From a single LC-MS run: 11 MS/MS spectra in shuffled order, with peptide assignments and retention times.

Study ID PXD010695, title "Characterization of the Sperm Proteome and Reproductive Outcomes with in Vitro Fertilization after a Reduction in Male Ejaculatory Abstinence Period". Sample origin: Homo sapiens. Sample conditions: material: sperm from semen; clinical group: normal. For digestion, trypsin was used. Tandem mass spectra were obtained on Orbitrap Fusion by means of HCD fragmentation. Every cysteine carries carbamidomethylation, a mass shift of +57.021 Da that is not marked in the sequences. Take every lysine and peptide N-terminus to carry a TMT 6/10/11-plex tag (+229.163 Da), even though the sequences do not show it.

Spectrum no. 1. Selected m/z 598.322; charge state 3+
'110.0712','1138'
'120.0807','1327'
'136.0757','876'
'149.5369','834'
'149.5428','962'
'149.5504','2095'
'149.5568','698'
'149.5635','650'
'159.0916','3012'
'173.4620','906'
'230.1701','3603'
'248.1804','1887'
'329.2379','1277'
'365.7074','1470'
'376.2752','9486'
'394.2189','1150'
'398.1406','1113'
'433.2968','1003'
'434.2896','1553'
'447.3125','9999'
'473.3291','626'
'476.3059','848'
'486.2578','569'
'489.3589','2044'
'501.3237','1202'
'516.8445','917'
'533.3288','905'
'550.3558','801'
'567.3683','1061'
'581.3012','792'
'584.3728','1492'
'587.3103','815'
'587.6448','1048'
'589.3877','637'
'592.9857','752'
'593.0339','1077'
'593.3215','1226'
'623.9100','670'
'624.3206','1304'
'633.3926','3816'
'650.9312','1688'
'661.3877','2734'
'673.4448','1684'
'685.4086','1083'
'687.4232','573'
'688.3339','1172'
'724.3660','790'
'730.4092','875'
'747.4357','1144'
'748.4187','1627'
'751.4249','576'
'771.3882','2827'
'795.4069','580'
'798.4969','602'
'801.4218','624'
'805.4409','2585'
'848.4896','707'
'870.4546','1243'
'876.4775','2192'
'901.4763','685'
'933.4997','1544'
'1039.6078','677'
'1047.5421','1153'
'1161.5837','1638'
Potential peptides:
#1 YSSGFVTADM(ox)IK (very high, 99%)
Matched peaks: 120.0807: imm. F, 136.0757: imm. Y, 230.1701: whole tag, 376.2752: y(1), 489.3589: y(2), 624.3206: b(4), 687.4232: y(4)-CH4SO, 751.4249: y(4), 771.3882: b(5), 805.4409: y(5)-NH3, 870.4546: b(6)
RT (min): 24.5

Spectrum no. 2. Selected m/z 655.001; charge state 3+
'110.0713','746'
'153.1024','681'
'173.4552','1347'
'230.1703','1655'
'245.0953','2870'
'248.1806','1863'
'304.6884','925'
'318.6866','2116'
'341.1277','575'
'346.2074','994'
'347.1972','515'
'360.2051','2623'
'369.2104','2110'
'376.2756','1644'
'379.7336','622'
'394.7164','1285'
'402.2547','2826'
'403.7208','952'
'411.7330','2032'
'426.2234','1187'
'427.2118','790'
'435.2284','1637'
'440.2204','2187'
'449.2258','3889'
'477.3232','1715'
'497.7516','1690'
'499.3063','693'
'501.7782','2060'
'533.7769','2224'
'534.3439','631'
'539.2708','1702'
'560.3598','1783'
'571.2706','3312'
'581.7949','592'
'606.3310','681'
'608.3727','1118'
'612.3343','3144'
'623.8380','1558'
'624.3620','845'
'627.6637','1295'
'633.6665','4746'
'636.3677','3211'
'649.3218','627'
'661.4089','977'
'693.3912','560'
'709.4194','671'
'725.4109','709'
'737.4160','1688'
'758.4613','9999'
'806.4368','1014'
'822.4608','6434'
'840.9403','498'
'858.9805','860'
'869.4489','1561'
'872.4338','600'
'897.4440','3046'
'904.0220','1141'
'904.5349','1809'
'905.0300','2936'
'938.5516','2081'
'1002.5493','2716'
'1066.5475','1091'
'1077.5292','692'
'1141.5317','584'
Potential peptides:
#1 TAPHTCPM(ox)PTM(ox)TK (very high, 99%)
Matched peaks: 110.0713: imm. H, 230.1703: whole tag, 245.0953: PM(ox) internal, 318.6866: b(4)++, 360.2051: b(5)-H2O++, 369.2104: b(5)++, 376.2756: y(1), 379.7336: y(5)-CH4SO++, 402.2547: b(2), 411.7330: y(5)++, 440.2204: b(6)-H2O++, 449.2258: b(6)++, 477.3232: y(2), 497.7516: b(7)++, 499.3063: b(3), 501.7782: y(7)-CH4SO++, 533.7769: y(7)++, 560.3598: y(3)-CH4SO, 571.2706: b(8)++, 608.3727: a(4), 624.3620: y(3), 633.6665: precursor-CH4SO+++, 636.3677: b(4), 649.3218: precursor-NH3+++, 661.4089: y(4)-CH4SO, 709.4194: a(5), 725.4109: y(4), 737.4160: b(5), 758.4613: y(5)-CH4SO, 822.4608: y(5), 869.4489: a(6), 897.4440: b(6), 1002.5493: y(7)-CH4SO, 1066.5475: y(7), 1077.5292: b(8)-CH4SO, 1141.5317: b(8)
RT (min): 11.4

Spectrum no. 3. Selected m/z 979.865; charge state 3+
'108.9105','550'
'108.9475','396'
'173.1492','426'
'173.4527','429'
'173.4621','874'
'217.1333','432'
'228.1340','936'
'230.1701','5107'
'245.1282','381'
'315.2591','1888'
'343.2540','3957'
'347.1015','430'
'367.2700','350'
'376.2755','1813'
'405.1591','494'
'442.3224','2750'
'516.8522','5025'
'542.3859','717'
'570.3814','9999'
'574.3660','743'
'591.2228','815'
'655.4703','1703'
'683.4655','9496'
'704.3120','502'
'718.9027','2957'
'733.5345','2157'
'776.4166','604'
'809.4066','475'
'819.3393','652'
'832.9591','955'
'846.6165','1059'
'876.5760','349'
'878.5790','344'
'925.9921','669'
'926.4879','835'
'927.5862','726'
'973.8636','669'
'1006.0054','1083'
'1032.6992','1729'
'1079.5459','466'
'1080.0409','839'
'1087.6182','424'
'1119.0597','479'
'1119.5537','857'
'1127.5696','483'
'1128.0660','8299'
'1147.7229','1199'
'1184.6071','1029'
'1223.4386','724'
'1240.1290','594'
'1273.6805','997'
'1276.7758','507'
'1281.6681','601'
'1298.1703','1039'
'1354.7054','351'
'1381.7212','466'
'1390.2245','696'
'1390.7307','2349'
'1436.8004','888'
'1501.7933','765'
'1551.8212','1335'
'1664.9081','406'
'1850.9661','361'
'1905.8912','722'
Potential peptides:
#1 IVQIPFCGEIDCEDWIKK (very high, 99%)
Matched peaks: 217.1333: PF-CO internal, 228.1340: VQ internal, 230.1701: whole tag, 245.1282: PF internal, 315.2591: a(1), 343.2540: b(1), 347.1015: CGE internal, 367.2700: y(2)++, 376.2755: y(1), 405.1591: PFC internal, 442.3224: b(2), 516.8522: y(4)++, 542.3859: a(3), 570.3814: b(3), 574.3660: y(5)++, 591.2228: PFCGE internal, 655.4703: a(4), 683.4655: b(4), 704.3120: PFCGEI internal, 718.9027: y(7)++, 733.5345: y(2), 776.4166: y(8)++, 832.9591: y(9)++, 846.6165: y(3), 925.9921: y(11)++, 926.4879: y(11)++ 13C, 927.5862: b(6), 973.8636: precursor-H2O+++, 1006.0054: y(12)++, 1032.6992: y(4), 1079.5459: y(13)++, 1080.0409: y(13)++ 13C, 1087.6182: b(7), 1119.0597: y(14)-H2O++, 1119.5537: y(14)-NH3++, 1128.0660: y(14)++, 1147.7229: y(5), 1184.6071: y(15)++, 1240.1290: y(16)-NH3++, 1273.6805: b(9), 1276.7758: y(6), 1281.6681: b(17)++, 1298.1703: y(17)++, 1436.8004: y(7), 1501.7933: b(11), 1551.8212: y(8), 1664.9081: y(9), 1850.9661: y(11), 1905.8912: b(14)
RT (min): 33.1

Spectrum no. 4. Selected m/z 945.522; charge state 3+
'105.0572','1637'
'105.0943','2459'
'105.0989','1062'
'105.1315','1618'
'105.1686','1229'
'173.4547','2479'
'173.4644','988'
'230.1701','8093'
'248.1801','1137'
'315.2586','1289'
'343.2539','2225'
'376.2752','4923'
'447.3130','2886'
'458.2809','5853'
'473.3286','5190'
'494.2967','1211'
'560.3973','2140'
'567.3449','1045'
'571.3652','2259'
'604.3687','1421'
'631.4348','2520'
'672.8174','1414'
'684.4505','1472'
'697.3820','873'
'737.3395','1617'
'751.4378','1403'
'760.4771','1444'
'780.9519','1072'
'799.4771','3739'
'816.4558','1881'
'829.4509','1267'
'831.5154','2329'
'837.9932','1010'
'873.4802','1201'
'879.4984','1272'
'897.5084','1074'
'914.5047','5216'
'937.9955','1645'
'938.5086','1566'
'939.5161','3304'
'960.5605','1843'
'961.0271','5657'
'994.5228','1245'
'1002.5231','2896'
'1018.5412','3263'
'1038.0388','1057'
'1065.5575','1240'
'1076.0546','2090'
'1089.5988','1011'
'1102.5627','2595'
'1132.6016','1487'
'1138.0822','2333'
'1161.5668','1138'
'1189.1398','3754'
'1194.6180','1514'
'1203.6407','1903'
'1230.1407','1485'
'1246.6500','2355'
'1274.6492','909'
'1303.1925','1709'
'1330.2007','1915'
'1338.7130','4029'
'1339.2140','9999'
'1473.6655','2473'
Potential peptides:
#1 IDLLDDSCIKNEEAEALAK (very high, 99%)
Matched peaks: 230.1701: whole tag, 315.2586: a(1), 343.2539: b(1), 376.2752: y(1), 447.3130: y(2), 458.2809: b(2), 560.3973: y(3), 571.3652: b(3), 631.4348: y(4), 684.4505: b(4), 760.4771: y(5), 780.9519: y(10)++, 799.4771: b(5), 816.4558: b(10)++, 831.5154: y(6), 873.4802: b(11)++, 914.5047: b(6), 937.9955: b(12)++, 939.5161: precursor-H2O+++, 960.5605: y(7), 961.0271: y(13)++, 1002.5231: b(13)++, 1018.5412: y(14)++, 1038.0388: b(14)++, 1076.0546: y(15)++, 1089.5988: y(8), 1102.5627: b(15)++, 1132.6016: y(16)++, 1138.0822: b(16)++, 1161.5668: b(8), 1189.1398: y(17)++, 1194.6180: b(17)++, 1203.6407: y(9), 1230.1407: b(18)++, 1246.6500: y(18)++, 1274.6492: b(9)
RT (min): 31.9

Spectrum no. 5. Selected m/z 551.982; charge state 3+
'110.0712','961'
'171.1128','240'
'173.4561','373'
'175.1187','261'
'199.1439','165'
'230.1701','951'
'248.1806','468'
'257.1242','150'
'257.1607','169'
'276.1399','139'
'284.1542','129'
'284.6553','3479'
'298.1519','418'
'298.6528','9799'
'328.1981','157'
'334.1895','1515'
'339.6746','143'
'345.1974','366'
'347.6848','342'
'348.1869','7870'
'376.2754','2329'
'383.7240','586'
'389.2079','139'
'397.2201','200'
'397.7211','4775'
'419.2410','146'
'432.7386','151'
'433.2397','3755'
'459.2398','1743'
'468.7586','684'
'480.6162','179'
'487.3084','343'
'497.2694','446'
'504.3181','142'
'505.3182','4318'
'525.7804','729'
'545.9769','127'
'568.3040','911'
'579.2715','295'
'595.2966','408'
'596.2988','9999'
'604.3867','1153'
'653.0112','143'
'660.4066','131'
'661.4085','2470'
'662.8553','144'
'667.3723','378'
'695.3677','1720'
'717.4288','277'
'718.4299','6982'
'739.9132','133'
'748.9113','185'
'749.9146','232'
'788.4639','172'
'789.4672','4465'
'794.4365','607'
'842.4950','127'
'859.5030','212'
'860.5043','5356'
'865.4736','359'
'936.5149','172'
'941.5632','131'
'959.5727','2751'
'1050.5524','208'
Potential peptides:
#1 DNHVVAAGGVEK (very high, 99%)
Matched peaks: 110.0712: imm. H, 171.1128: VA internal, 199.1439: VV internal, 230.1701: whole tag, 257.1242: AAGG internal, 298.6528: b(3)++, 339.6746: b(4)-NH3++, 345.1974: b(1), 348.1869: b(4)++, 376.2754: y(1), 389.2079: b(5)-NH3++, 397.7211: b(5)++, 433.2397: b(6)++, 459.2398: b(2), 468.7586: b(7)++, 487.3084: y(2)-H2O, 497.2694: b(8)++, 505.3182: y(2), 525.7804: b(9)++, 545.9769: precursor-H2O+++, 568.3040: a(3), 579.2715: b(3)-NH3, 596.2988: b(3), 604.3867: y(3), 661.4085: y(4), 667.3723: a(4), 695.3677: b(4), 718.4299: y(5), 789.4672: y(6), 794.4365: b(5), 842.4950: y(7)-H2O, 860.5043: y(7), 865.4736: b(6), 936.5149: b(7), 941.5632: y(8)-H2O, 959.5727: y(8), 1050.5524: b(9)
RT (min): 14.6

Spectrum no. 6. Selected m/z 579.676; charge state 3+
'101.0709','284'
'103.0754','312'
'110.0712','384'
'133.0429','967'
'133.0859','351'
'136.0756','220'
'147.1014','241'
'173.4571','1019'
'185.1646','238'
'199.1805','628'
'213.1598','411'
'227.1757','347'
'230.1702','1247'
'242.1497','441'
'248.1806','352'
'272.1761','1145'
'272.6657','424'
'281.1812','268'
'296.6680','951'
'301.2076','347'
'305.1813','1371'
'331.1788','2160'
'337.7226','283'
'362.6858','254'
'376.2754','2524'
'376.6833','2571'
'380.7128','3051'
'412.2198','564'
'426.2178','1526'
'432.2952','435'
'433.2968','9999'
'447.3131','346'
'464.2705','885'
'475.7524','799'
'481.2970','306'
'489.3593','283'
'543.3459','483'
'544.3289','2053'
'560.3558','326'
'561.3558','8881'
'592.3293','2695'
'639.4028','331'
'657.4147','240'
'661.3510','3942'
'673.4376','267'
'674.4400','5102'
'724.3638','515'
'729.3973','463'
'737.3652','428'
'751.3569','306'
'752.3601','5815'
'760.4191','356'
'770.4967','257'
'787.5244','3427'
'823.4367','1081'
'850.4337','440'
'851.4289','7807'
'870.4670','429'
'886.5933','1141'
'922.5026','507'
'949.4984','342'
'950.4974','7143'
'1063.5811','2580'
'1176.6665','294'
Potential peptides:
#1 AYQCVVLLQGK (very high, 99%)
Matched peaks: 101.0709: imm. Q, 133.0429: imm. C(cam), 136.0756: imm. Y, 185.1646: VL-CO internal, 199.1805: LL-CO internal, 213.1598: VL internal, 227.1757: LL internal, 230.1702: whole tag, 242.1497: LQ internal, 272.6657: y(3)-NH3++, 281.1812: y(3)++, 301.2076: b(1), 337.7226: y(4)++, 376.2754: y(1), 433.2968: y(2), 464.2705: b(2), 543.3459: y(3)-H2O, 544.3289: y(3)-NH3, 561.3558: y(3), 592.3293: b(3), 657.4147: y(4)-NH3, 674.4400: y(4), 724.3638: a(4), 752.3601: b(4), 770.4967: y(5)-NH3, 787.5244: y(5), 823.4367: a(5), 851.4289: b(5), 886.5933: y(6), 922.5026: a(6), 950.4974: b(6), 1063.5811: b(7), 1176.6665: b(8)
RT (min): 27.1

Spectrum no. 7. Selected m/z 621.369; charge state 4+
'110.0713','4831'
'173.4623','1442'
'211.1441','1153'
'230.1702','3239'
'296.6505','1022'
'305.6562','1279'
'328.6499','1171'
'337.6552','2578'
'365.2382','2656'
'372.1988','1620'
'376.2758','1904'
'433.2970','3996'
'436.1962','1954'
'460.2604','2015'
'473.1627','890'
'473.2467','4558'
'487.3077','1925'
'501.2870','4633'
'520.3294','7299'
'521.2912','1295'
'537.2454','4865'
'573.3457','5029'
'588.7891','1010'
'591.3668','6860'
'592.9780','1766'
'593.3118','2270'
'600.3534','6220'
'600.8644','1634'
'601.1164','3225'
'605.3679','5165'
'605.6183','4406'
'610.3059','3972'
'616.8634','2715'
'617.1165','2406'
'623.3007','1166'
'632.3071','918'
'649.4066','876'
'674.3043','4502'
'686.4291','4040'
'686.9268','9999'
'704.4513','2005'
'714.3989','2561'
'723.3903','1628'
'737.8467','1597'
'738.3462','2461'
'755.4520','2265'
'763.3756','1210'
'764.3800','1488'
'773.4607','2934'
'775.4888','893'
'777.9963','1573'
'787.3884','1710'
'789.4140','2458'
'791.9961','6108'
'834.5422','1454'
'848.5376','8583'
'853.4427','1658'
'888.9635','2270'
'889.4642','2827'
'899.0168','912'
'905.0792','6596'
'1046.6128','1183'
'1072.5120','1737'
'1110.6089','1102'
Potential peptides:
#1 TEILSLEKPLLLHTGM(ox)GR (very high, 99%)
Matched peaks: 110.0713: imm. H, 211.1441: PL internal, 230.1702: whole tag, 305.6562: y(6)-CH4SO++, 328.6499: y(6)-H2O++, 337.6552: y(6)++, 372.1988: y(4)-CH4SO, 436.1962: y(4), 460.2604: b(2), 473.2467: y(5)-CH4SO, 487.3077: EK internal, 537.2454: y(5), 573.3457: b(3), 605.3679: precursor-CH4SO++++, 605.6183: precursor-CH4SO++++ 13C, 610.3059: y(6)-CH4SO, 616.8634: precursor-H2O++++, 617.1165: precursor-NH3++++, 649.4066: b(13)+++, 674.3043: y(6), 686.4291: b(4), 686.9268: b(8)++, 723.3903: y(7)-CH4SO, 755.4520: b(5)-H2O, 773.4607: b(5), 787.3884: y(7), 791.9961: b(10)++, 848.5376: b(11)++, 899.0168: y(14)++, 905.0792: b(12)++, 1046.6128: y(10)-CH4SO, 1110.6089: y(10)
RT (min): 28.5

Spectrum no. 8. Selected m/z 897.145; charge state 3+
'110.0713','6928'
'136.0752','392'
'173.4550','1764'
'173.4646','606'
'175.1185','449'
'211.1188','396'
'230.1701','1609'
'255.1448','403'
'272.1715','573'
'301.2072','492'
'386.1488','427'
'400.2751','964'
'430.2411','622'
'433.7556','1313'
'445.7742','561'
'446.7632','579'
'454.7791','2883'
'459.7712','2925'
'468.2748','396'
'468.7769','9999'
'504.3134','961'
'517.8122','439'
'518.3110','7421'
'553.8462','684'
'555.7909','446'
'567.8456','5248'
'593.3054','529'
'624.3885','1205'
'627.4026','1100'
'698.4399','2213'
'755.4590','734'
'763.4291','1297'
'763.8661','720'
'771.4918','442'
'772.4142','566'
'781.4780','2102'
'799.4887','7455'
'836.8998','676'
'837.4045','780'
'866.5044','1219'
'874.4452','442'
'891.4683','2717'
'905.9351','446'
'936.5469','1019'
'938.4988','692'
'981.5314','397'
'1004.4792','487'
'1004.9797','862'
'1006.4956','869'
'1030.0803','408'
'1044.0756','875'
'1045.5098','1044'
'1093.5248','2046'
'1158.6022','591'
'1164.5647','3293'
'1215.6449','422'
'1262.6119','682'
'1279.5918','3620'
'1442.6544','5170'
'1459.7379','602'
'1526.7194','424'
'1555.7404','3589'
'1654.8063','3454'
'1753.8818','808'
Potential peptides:
#1 LGVGAATHVVIYDASDQGLYSAPR (very high, 99%)
Matched peaks: 110.0713: imm. H, 136.0752: imm. Y, 175.1185: y(1), 230.1701: whole tag, 255.1448: y(2)-NH3, 272.1715: y(2), 400.2751: b(2), 430.2411: y(4), 459.7712: b(8)-H2O++, 468.7769: b(8)++, 518.3110: b(9)++, 567.8456: b(10)++, 593.3054: y(5), 624.3885: b(11)++, 627.4026: b(5), 698.4399: b(6), 763.4291: b(13)++, 771.4918: a(7), 781.4780: b(7)-H2O, 799.4887: b(7), 874.4452: y(8)-NH3, 891.4683: y(8), 936.5469: b(8), 1006.4956: y(9), 1093.5248: y(10), 1164.5647: y(11), 1279.5918: y(12), 1442.6544: y(13), 1555.7404: y(14), 1654.8063: y(15), 1753.8818: y(16)
RT (min): 27.1

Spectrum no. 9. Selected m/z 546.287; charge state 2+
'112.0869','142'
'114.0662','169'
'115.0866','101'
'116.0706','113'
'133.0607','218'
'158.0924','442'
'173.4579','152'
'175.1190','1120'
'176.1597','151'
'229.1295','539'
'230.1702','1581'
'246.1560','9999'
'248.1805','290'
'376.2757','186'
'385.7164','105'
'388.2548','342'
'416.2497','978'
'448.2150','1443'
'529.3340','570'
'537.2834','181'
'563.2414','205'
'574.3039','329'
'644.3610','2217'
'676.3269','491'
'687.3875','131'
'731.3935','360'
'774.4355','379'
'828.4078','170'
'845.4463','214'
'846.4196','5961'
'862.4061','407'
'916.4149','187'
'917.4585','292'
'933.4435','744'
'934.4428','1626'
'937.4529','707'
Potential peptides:
#1 WLDSDAR (very high, 99%)
Matched peaks: 112.0869: imm. R-NH3, 158.0924: y(1)-NH3, 175.1190: y(1), 229.1295: y(2)-NH3, 230.1702: whole tag, 246.1560: y(2), 388.2548: a(1), 416.2497: b(1), 448.2150: y(4), 529.3340: b(2), 537.2834: precursor-H2O++, 563.2414: y(5), 644.3610: b(3), 676.3269: y(6), 731.3935: b(4), 828.4078: b(5)-H2O, 846.4196: b(5), 917.4585: b(6)
RT (min): 21.7

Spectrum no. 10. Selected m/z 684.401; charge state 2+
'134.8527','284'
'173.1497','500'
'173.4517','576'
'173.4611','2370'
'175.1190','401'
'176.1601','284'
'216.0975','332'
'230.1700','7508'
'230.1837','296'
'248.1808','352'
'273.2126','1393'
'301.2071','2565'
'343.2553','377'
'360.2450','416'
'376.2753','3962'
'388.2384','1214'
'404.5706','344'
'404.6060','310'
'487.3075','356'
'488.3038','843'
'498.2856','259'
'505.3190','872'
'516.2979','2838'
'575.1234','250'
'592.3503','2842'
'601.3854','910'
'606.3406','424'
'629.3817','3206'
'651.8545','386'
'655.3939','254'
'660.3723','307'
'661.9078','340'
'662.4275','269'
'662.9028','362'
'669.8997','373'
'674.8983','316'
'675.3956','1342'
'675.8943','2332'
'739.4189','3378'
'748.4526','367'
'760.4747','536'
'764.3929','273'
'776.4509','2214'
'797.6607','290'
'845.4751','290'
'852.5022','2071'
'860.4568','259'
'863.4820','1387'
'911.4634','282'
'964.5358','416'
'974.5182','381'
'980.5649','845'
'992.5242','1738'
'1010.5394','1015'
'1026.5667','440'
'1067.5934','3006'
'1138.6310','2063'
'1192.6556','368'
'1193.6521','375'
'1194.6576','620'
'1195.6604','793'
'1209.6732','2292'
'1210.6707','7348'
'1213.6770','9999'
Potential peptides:
#1 ASQLFSEK (very high, 99%)
Matched peaks: 216.0975: SQ internal, 230.1700: whole tag, 273.2126: a(1), 301.2071: b(1), 360.2450: a(2), 376.2753: y(1), 388.2384: b(2), 487.3075: y(2)-H2O, 488.3038: a(3), 498.2856: b(3)-H2O, 505.3190: y(2), 516.2979: b(3), 592.3503: y(3), 601.3854: a(4), 629.3817: b(4), 675.3956: precursor-H2O++, 739.4189: y(4), 748.4526: a(5), 776.4509: b(5), 845.4751: b(6)-H2O, 852.5022: y(5), 863.4820: b(6), 964.5358: a(7), 974.5182: b(7)-H2O, 980.5649: y(6), 992.5242: b(7), 1067.5934: y(7)
RT (min): 23.0

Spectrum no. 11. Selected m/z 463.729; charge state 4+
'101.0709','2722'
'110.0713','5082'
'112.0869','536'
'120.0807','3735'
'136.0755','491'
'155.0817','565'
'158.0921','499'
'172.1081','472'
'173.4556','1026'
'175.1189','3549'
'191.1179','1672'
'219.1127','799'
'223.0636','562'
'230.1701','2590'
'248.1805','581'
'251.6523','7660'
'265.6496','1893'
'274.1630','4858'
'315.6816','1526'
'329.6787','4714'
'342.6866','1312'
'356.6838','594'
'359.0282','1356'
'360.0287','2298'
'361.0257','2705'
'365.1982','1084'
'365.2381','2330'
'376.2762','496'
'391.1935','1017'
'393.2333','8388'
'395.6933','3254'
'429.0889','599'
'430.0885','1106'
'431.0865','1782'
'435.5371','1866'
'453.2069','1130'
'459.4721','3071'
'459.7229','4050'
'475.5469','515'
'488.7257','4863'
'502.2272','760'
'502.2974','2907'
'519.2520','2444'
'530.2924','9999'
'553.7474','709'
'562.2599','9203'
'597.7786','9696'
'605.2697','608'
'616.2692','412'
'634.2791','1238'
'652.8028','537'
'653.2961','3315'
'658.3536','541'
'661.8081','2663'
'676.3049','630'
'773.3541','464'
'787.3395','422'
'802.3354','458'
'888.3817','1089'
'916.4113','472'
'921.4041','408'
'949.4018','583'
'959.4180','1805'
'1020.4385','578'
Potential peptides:
#1 YHQAFADRDQSER (very high, 99%)
Matched peaks: 101.0709: imm. Q, 110.0713: imm. H, 112.0869: imm. R-NH3, 120.0807: imm. F, 136.0755: imm. Y, 158.0921: y(1)-NH3, 175.1189: y(1), 191.1179: AF-CO internal, 219.1127: AF internal, 230.1701: whole tag, 265.6496: b(2)++, 329.6787: b(3)++, 356.6838: b(4)-NH3++, 365.1982: b(4)++, 365.2381: a(1), 391.1935: y(3), 393.2333: b(1), 395.6933: y(6)++, 453.2069: y(7)++, 459.4721: precursor-NH3++++, 459.7229: precursor-NH3++++ 13C, 488.7257: y(8)++, 502.2272: y(4)-NH3, 502.2974: a(2), 519.2520: y(4), 530.2924: b(2), 553.7474: y(9)-NH3++, 562.2599: y(9)++, 597.7786: y(10)++, 616.2692: y(5)-H2O, 634.2791: y(5), 652.8028: y(11)-H2O++, 653.2961: y(11)-NH3++, 658.3536: b(3), 661.8081: y(11)++, 773.3541: y(6)-NH3, 888.3817: y(7)-NH3, 959.4180: y(8)-NH3
RT (min): 11.4